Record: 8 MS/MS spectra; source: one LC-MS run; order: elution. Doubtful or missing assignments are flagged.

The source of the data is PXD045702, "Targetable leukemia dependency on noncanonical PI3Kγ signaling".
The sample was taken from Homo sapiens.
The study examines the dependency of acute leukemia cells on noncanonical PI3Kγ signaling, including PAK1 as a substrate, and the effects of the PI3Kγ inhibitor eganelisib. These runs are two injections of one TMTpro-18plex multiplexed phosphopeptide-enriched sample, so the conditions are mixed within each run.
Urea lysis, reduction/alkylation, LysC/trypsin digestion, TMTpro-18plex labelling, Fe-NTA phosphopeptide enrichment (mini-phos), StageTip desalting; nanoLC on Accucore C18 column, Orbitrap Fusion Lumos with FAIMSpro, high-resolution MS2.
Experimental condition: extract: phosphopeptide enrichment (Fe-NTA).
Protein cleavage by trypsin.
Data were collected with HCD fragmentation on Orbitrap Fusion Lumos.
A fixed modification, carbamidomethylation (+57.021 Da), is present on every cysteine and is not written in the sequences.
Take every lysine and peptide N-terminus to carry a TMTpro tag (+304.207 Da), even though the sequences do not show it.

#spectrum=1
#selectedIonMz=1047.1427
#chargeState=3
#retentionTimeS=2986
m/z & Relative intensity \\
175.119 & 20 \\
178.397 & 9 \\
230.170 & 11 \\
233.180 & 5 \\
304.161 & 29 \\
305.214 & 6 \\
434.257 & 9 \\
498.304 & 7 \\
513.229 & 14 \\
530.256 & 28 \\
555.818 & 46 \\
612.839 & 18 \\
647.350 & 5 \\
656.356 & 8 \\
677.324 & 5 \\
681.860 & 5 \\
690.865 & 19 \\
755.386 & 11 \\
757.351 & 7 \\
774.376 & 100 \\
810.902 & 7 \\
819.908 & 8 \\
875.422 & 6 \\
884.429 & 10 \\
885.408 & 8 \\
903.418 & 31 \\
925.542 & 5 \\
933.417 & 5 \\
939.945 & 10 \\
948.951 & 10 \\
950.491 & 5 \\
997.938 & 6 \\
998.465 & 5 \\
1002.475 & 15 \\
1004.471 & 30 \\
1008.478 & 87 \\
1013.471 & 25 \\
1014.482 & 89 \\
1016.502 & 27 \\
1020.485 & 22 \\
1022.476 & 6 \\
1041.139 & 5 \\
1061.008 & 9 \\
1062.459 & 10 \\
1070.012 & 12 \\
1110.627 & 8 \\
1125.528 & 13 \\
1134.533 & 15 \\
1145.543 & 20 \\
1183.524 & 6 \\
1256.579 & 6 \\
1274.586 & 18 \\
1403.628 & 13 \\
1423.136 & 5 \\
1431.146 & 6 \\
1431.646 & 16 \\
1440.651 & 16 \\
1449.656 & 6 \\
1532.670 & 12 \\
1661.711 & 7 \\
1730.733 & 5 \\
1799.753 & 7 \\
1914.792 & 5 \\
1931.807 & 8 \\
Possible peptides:
1. EKEDNSS[Phospho]EEEEEIEPFPEER | 75%
2. EKEDNS[Phospho]SEEEEEIEPFPEER | 25%
From protein: AT-rich interactive domain-containing protein 4B (ARID4B, Q4LE39)
Residues: 290-309
Taxon: Homo sapiens
Matched peaks under the best match: {"y6": 774.376, "precursor-H3PO4³⁺": 1014.482, "b4²⁺": 555.818, "y7": 903.418, "y2": 304.161, "y4": 530.256, "y8": 1016.502, "b12-H3PO4²⁺": 1013.471, "y1": 175.119, "y9": 1145.543, "b7-H3PO4²⁺": 690.865, "b5²⁺": 612.839, "y10": 1274.586, "b14-H3PO4²⁺": 1134.533, "y4-NH3": 513.229, "y11": 1403.628, "b13-H3PO4²⁺": 1070.012, "y12": 1532.670, "b8-H3PO4²⁺": 755.386, "b12²⁺": 1062.459, "b10-H3PO4²⁺": 884.429, "b11-H3PO4²⁺": 948.951, "b1": 434.257, "y7-H2O": 885.408, "b9-H3PO4²⁺": 819.908, "b6²⁺": 656.356, "b4": 1110.627, "y16-H3PO4": 1931.807, "b3²⁺": 498.304, "y13": 1661.711, "y6-NH3": 757.351, "b14²⁺": 1183.524, "cleaved tag": 305.214, "y10-H2O": 1256.579, "b11²⁺": 997.938, "y5": 677.324, "y14-H3PO4": 1730.733, "precursor-H2O³⁺": 1041.139, "b6-H2O²⁺": 647.350, "b10²⁺": 933.417}

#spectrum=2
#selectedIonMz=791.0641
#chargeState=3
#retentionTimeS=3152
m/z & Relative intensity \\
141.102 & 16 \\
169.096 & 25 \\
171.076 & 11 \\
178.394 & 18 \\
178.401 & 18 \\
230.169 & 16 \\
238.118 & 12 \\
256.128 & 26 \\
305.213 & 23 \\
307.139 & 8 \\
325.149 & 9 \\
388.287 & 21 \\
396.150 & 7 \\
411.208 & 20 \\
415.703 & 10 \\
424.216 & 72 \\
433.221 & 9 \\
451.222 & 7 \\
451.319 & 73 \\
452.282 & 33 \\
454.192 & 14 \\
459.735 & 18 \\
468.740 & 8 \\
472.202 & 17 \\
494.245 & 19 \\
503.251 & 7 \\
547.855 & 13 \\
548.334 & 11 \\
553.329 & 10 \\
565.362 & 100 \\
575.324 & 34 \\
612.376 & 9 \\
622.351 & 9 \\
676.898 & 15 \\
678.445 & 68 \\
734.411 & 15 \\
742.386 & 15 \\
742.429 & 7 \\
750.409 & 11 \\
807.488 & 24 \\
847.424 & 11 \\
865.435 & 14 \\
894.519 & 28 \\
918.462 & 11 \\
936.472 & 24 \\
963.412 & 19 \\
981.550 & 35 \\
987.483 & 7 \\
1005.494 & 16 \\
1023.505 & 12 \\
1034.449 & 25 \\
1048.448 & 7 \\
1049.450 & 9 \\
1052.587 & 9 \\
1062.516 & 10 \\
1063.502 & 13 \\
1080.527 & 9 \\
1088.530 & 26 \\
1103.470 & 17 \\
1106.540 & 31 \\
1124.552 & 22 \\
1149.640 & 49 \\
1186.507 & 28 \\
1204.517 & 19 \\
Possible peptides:
1. FTS[Phospho]QDASTPASSELNK | 98%
Modifications: phosphorylation on S3
Explained intensity: 58%
Bond coverage: 12 of 15
From protein: Claspin (CLSPN, Q9HAW4)
Residues: 948-963
Taxon: Homo sapiens
Residues whose order the peaks leave open: S3-D5, S7-T8
Matched peaks: {"y2": 565.362, "y1": 451.319, "y3": 678.445, "y8": 1149.640, "y6": 981.550, "y8²⁺": 575.324, "b1": 452.282, "y5": 894.519, "internal PAS": 256.128, "internal PA": 169.096, "b6": 1034.449, "b6-H3PO4": 936.472, "y4": 807.488, "cleaved tag": 305.213, "b8-H3PO4": 1124.552, "b5": 963.412, "b8-H2O": 1204.517, "b7-H2O": 1103.470, "internal PASSE": 472.202, "internal PA-CO": 141.102, "b5-H3PO4": 865.435, "b7-H3PO4": 1023.505, "internal PAS-H2O": 238.118, "y2-NH3": 548.334, "b4-H3PO4": 750.409, "b2": 553.329, "b3-H3PO4": 622.351, "y7": 1052.587}

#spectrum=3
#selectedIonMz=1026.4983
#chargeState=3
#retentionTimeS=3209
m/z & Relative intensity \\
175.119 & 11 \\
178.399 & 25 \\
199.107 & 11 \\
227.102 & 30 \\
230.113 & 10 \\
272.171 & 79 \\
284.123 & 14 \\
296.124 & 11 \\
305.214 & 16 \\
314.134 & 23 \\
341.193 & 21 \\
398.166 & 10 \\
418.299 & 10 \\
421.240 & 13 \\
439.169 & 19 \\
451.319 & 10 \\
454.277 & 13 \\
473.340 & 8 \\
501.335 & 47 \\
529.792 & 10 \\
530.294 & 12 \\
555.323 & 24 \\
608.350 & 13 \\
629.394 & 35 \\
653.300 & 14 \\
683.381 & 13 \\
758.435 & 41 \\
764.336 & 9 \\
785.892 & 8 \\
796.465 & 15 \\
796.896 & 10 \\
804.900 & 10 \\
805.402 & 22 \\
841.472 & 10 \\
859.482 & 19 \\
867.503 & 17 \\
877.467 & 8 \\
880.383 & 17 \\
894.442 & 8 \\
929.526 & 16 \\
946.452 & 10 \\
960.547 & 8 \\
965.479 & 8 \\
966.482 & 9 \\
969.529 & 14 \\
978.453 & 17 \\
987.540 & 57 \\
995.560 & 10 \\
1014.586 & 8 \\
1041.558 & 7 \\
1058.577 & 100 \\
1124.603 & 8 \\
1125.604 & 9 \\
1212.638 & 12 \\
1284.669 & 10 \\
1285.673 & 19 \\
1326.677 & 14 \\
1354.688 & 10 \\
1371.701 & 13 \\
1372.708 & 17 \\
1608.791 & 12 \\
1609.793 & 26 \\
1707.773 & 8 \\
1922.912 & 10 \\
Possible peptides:
1. PVQETQAPESPGENSEQALQTLS[Phospho]PR | 99%
Modifications: phosphorylation on S23
Explained intensity: 73%
Bond coverage: 14 of 24
From protein: Mitochondrial antiviral-signaling protein (MAVS, Q7Z434)
Residues: 143-167
Taxon: Homo sapiens
Residues whose order the peaks leave open: P1-V2, P8-E9, P11-Q17, L19-Q20, T21-L22
Matched peaks: {"b7": 1058.577, "y2": 272.171, "b6": 987.540, "b2": 501.335, "b4": 758.435, "b3": 629.394, "internal PE": 227.102, "y5-H3PO4": 555.323, "internal PES": 314.134, "y3-H3PO4": 341.193, "y3": 439.169, "b5": 859.482, "b10 M+1": 1372.708, "y8-H3PO4": 867.503, "cleaved tag": 305.214, "y7-H3PO4": 796.465, "internal PGE": 284.123, "y5": 653.300, "b6-H2O": 969.529, "y4-H3PO4": 454.277, "y6-H3PO4": 683.381, "b10": 1371.701, "y15-H3PO4": 1608.791, "y1": 175.119, "internal PES-H2O": 296.124, "internal PE-CO": 199.107, "y15-H3PO4²⁺": 804.900, "y9-H3PO4": 995.560, "b5-H2O": 841.472, "internal TQ": 230.113, "b9": 1284.669, "b10-NH3": 1354.688, "internal PGEN": 398.166, "y6-NH3": 764.336, "y8 M+1": 966.482, "y10-H3PO4 M+1": 1125.604, "y10-H3PO4": 1124.603, "a2": 473.340, "y7": 894.442, "y8": 965.479, "b7-NH3": 1041.558}

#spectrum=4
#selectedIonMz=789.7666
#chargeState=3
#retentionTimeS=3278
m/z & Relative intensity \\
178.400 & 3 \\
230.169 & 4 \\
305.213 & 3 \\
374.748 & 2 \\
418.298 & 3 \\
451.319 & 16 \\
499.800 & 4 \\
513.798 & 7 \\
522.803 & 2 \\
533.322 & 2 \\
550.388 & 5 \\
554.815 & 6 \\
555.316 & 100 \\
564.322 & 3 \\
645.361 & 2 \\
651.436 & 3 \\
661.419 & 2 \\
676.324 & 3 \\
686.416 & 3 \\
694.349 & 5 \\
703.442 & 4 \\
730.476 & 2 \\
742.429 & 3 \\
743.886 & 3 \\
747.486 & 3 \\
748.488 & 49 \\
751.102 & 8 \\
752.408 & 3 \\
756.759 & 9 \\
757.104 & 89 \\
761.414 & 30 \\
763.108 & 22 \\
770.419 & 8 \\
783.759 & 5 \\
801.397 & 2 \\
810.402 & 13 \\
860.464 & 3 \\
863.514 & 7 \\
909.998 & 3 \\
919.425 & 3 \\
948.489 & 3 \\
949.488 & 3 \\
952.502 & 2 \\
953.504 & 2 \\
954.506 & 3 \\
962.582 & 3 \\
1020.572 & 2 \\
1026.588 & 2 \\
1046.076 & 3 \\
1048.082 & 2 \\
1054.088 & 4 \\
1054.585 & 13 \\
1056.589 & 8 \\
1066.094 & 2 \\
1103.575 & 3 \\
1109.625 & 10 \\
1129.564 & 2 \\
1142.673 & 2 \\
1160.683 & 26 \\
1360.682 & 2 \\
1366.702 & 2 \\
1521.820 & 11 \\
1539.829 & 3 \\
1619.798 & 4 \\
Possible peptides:
1. LERPPET[Phospho]PTVDPTVK | 99%
Modifications: phosphorylation on T7
Explained intensity: 73%
Bond coverage: 10 of 14
From protein: Chromodomain-helicase-DNA-binding protein 4 (CHD4, Q14839)
Residues: 697-711
Taxon: Homo sapiens
Residues whose order the peaks leave open: E2-R3, P4-E6, P8-T9
Matched peaks: {"b7-H3PO4²⁺": 555.316, "precursor-H3PO4³⁺": 757.104, "y4": 748.488, "b11-H3PO4²⁺": 761.414, "y8": 1160.683, "y1": 451.319, "b11²⁺": 810.402, "b11-H3PO4": 1521.820, "b7-H3PO4": 1109.625, "y5": 863.514, "b6²⁺": 513.798, "y2": 550.388, "precursor-H2O³⁺": 783.759, "b9-H2O²⁺": 694.349, "b3": 703.442, "b11": 1619.798, "b3-NH3": 686.416, "b1": 418.298, "y3": 651.436, "y6": 962.582, "cleaved tag": 305.213, "b10-H2O²⁺": 743.886, "b13-H3PO4²⁺": 860.464, "b14-H3PO4²⁺": 909.998, "y4-H2O": 730.476, "y8-H2O": 1142.673, "b11-H2O²⁺": 801.397, "y4²⁺": 374.748, "b6": 1026.588}

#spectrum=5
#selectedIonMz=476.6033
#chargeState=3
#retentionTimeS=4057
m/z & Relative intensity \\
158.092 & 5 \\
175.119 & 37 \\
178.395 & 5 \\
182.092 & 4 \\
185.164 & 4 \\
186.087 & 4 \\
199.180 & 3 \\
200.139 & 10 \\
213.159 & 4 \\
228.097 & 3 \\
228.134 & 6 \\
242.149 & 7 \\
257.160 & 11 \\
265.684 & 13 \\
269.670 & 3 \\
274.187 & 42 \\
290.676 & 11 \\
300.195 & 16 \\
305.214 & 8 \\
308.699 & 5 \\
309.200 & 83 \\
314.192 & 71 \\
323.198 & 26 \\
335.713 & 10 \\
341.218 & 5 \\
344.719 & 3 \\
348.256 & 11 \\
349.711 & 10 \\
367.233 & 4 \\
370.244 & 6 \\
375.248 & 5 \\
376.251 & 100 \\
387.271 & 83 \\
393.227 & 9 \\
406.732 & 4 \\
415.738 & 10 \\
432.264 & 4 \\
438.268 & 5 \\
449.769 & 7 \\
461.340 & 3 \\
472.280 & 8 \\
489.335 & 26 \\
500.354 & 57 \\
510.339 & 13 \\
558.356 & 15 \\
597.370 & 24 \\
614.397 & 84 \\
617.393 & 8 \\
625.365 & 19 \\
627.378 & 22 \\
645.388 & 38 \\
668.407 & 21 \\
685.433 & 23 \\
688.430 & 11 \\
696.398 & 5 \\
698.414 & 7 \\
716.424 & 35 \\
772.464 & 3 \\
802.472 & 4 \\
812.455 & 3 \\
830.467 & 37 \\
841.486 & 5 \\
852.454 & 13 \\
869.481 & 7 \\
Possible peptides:
1. AIS[Phospho]SANLLVR | 95%
2. AISS[Phospho]ANLLVR | 5%
Modifications: phosphorylation on S3
Explained intensity: 61%
Bond coverage: 9 of 9
From protein: Echinoderm microtubule-associated protein-like 3 (EML3, Q32P44)
Residues: 174-183
Taxon: Homo sapiens
Residues whose order the peaks leave open: none
Matched peaks under the best match: {"b1": 376.251, "y5": 614.397, "y3": 387.271, "y4": 500.354, "y2": 274.187, "b4-H3PO4": 645.388, "y1": 175.119, "b6-H3PO4": 830.467, "b5-H3PO4": 716.424, "b2": 489.335, "y5-NH3": 597.370, "y6": 685.433, "y6-NH3": 668.407, "b3-H3PO4": 558.356, "y2-NH3": 257.160, "a1": 348.256, "internal NL-CO": 200.139, "cleaved tag": 305.214, "internal NL": 228.134, "y3-NH3": 370.244, "y8-H3PO4": 841.486, "internal NLL": 341.218, "y1-NH3": 158.092, "internal AN": 186.087, "internal LV-CO": 185.164, "internal LV": 213.159, "a2": 461.340, "y7": 772.464}

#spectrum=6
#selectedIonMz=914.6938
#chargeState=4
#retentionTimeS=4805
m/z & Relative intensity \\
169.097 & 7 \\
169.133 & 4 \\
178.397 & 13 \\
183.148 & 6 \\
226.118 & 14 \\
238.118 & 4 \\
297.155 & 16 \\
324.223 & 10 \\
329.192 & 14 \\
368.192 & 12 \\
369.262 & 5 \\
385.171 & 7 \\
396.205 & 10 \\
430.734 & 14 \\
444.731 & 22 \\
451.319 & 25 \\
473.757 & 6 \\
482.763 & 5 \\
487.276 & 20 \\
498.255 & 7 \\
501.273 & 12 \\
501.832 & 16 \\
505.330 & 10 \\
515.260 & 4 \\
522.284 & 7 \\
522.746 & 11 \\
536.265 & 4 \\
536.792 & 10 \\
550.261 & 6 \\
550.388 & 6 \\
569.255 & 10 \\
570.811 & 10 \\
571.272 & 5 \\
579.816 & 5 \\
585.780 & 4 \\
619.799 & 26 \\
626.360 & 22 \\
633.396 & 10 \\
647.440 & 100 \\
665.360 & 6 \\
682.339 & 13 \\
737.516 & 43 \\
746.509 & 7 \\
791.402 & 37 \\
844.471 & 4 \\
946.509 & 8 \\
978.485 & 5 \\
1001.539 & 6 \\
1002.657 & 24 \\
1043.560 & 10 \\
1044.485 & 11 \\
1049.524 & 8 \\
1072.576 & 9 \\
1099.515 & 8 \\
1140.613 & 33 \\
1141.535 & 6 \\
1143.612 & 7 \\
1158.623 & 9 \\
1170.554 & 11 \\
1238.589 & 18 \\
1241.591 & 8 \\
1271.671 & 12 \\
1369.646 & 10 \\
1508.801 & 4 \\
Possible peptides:
1. TVCGS[Phospho]PLAAQPSPSAELPQAAPPPPGS[Phospho]PSLPGR | 90%
Modifications: phosphorylation on S5 and phosphorylation on S27
Explained intensity: 44%
Bond coverage: 11 of 32
From protein: Myocardin-related transcription factor A (MRTFA, Q969V6)
Residues: 781-813
Taxon: Homo sapiens
Residues whose order the peaks leave open: T1-V2, G4-L7, P11-A21, P24-S27, P28-L30, P31-R33
Matched peaks: {"b5-H3PO4": 791.402, "y12-H3PO4": 1140.613, "y12²⁺": 619.799, "y6": 626.360, "y12": 1238.589, "internal AQP": 297.155, "y3": 329.192, "internal AAQP": 368.192, "b10-H3PO4": 1271.671, "y10²⁺": 522.746, "y10": 1044.485, "b8": 1170.554, "y12-H3PO4²⁺": 570.811, "internal PSPSAE": 569.255, "b2": 505.330, "y11-H3PO4": 1043.560, "b10": 1369.646, "b8-H3PO4": 1072.576, "b9": 1241.591, "y10-H3PO4": 946.509, "b7": 1099.515, "internal PSAE": 385.171, "b9-H3PO4": 1143.612, "y11-H3PO4²⁺": 522.284, "internal PSAEL": 498.255, "b3": 665.360, "y11": 1141.535, "y10-H3PO4²⁺": 473.757, "b7-H3PO4": 1001.539, "y11²⁺": 571.272}

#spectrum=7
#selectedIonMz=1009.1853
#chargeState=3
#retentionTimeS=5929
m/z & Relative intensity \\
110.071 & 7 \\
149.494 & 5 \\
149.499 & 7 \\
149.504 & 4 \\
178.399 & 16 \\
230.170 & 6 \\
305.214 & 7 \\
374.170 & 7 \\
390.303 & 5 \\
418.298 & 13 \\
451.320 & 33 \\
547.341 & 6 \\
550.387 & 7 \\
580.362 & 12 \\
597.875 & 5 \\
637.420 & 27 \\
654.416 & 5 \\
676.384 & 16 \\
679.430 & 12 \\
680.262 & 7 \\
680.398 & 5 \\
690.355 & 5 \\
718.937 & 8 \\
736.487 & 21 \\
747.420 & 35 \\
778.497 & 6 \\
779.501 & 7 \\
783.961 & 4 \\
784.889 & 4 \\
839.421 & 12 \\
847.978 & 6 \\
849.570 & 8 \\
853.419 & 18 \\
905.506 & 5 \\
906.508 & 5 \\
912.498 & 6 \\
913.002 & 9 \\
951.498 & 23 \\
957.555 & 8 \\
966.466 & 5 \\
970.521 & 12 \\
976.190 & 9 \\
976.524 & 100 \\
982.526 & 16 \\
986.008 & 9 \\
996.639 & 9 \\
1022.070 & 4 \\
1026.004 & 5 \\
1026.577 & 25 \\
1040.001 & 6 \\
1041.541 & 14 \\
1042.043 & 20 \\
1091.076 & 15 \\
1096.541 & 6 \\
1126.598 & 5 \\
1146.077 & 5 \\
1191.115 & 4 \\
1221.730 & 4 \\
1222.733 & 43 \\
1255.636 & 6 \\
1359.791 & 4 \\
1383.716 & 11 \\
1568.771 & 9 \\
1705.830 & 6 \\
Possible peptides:
1. IEEAPLS[Phospho]PSENDHPEFIVSVK | 99%
Modifications: phosphorylation on S7
Explained intensity: 68%
Bond coverage: 14 of 20
From protein: Isoform 2 of X-box-binding protein 1 (XBP1, P17861-2)
Residues: 282-302
Taxon: Homo sapiens
Residues whose order the peaks leave open: P5-L6, P8-D12, P14-E15
Matched peaks: {"precursor-H3PO4³⁺": 976.524, "y8": 1222.733, "b4": 747.420, "y1": 451.320, "y3": 637.420, "b7-H3PO4": 1026.577, "y14²⁺": 951.498, "y4": 736.487, "b13-H3PO4²⁺": 853.419, "b3": 676.384, "y17-H3PO4²⁺": 1091.076, "b1": 418.298, "y15-H3PO4²⁺": 986.008, "y6": 996.639, "b12-H3PO4": 1568.771, "b6": 957.555, "y5": 849.570, "immonium H": 110.071, "cleaved tag": 305.214, "internal PSENDH": 680.262, "internal PEF": 374.170, "y2": 550.387, "b2": 547.341, "b16-H3PO4²⁺": 1040.001, "b13-H3PO4": 1705.830, "b17-H3PO4²⁺": 1096.541, "y20-H3PO4²⁺": 1255.636, "a1": 390.303, "y18-H3PO4²⁺": 1126.598, "b18-H3PO4²⁺": 1146.077, "b15-H3PO4²⁺": 966.466, "y9²⁺": 680.398, "y9": 1359.791, "y19-H3PO4²⁺": 1191.115}

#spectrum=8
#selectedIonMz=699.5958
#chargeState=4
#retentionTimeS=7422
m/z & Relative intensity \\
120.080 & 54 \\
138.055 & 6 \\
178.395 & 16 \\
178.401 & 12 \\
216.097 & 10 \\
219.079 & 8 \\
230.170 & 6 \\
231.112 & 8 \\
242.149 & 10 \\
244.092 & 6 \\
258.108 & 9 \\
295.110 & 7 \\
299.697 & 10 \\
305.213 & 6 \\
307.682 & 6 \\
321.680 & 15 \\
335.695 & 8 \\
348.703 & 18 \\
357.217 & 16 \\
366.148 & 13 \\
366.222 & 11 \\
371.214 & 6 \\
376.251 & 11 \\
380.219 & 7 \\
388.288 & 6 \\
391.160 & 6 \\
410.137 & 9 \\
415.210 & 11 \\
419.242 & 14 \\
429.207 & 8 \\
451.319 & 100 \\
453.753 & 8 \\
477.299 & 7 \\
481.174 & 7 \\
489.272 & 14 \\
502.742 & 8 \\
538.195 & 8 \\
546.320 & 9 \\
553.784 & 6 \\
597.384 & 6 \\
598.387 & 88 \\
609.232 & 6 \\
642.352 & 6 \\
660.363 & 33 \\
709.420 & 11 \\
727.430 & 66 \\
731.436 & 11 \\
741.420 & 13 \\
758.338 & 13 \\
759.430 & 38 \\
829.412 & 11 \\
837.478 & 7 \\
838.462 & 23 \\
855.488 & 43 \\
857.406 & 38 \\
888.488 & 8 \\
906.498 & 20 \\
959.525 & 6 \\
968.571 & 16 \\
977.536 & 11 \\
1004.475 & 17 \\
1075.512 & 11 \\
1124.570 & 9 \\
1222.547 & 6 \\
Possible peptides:
1. ATS[Phospho]NVFAM[Oxidation]FDQSQIQEFK | 95%
Modifications: phosphorylation on S3 and oxidation on M8
Explained intensity: 75%
Bond coverage: 12 of 17
Residues whose order the peaks leave open: S3-N4, F9-Q13
Matched peaks: {"y1": 451.319, "y2": 598.387, "y3": 727.430, "immonium F": 120.080, "y4": 855.488, "b5": 857.406, "b5-H3PO4": 759.430, "b4-H3PO4": 660.363, "y4-NH3": 838.462, "b6-H3PO4": 906.498, "b6": 1004.475, "y5": 968.571, "y4-H2O²⁺": 419.242, "b4": 758.338, "internal FAM[Oxidation]": 366.148, "b7-H3PO4": 977.536, "a5": 829.412, "b1": 376.251, "y3-H2O": 709.420, "b7": 1075.512, "y2²⁺": 299.697, "internal QI": 242.149, "internal QS": 216.097, "internal QE": 258.108, "internal M[Oxidation]FD": 410.137, "b3-H3PO4": 546.320, "b8-H3PO4": 1124.570, "internal AM[Oxidation]": 219.079, "internal M[Oxidation]FDQ": 538.195, "y4-H2O": 837.478, "internal M[Oxidation]F": 295.110, "internal AM[Oxidation]FD": 481.174, "b2": 477.299, "internal DQ": 244.092, "b8": 1222.547, "cleaved tag": 305.213, "internal FDQ": 391.160}